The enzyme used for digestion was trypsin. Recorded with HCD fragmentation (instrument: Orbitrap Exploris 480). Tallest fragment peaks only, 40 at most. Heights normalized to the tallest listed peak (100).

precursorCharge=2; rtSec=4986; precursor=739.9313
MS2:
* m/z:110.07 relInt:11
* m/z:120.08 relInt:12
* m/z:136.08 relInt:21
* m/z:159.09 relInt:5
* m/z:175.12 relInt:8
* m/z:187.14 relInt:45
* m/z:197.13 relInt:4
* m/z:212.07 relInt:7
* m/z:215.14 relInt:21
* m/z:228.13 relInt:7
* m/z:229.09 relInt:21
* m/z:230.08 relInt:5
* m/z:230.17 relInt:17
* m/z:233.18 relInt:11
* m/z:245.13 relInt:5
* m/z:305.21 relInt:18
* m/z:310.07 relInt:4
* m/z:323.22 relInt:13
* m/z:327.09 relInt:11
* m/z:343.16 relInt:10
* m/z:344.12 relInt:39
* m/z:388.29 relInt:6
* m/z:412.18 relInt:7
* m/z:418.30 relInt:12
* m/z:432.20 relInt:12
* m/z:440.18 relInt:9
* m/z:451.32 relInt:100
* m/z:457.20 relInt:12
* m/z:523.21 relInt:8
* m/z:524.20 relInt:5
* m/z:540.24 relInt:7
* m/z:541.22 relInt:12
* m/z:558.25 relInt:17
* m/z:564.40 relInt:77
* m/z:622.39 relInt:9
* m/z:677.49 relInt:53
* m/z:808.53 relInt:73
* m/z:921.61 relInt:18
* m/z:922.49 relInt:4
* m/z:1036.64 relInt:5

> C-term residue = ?
Residue: lysine (K).

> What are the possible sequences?
TLNNDIMLIK[+304.2071]
Chance of being right: 0.99

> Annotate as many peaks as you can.
a2 (187.14), b2-H2O (197.13), b2 (215.14), int. LN (228.13), int. NN (229.09), int. ND (230.08), int. IM (245.13), intact tag (305.21), int. NDI (343.16), int. NND (344.12), y1 (451.32), int. LNND (457.20), b5-H2O (540.24), b5-NH3 (541.22), b5 (558.25), y2 (564.40), y3 (677.49), y4 (808.53), y5 (921.61), y6 (1036.64)

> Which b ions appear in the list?
b2 and b5.

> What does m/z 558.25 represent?
The ion observed at m/z 558.25 is b5. It represents the first 5 residues (TLNND), charge 1+.

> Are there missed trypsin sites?
Missed sites: 0.

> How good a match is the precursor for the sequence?
The deviation from the calculated m/z of 739.9322 is -1.2 ppm.